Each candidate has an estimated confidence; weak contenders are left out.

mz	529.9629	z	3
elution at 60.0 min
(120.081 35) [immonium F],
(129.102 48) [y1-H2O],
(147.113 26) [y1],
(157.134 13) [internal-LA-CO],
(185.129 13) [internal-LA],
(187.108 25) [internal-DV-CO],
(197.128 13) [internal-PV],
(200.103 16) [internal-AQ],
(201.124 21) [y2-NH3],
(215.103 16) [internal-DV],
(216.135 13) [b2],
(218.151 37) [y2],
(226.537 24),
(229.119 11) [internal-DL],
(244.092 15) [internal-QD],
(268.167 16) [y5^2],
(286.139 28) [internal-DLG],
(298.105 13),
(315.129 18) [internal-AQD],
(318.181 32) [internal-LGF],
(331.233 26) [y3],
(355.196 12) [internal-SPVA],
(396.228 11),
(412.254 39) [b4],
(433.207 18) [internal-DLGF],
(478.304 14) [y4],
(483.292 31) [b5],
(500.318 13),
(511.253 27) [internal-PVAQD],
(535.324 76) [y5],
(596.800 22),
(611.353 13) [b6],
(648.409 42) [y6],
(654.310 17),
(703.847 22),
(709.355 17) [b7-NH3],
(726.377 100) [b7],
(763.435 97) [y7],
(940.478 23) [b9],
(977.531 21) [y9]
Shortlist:
  KSPVAQDVDLGFLAK	very high, 99%
Chemical formula: C72H118N18O22
Error: +0.0 ppm
Share of listed intensity explained: 89%
Neutral mass: 1586.867 Da
Order not shown by the fragments: K1-S2, P3-V4

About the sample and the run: Sample: Fomitopsis pinicola. The digestion used trypsin. Instrument = Orbitrap Exploris 480.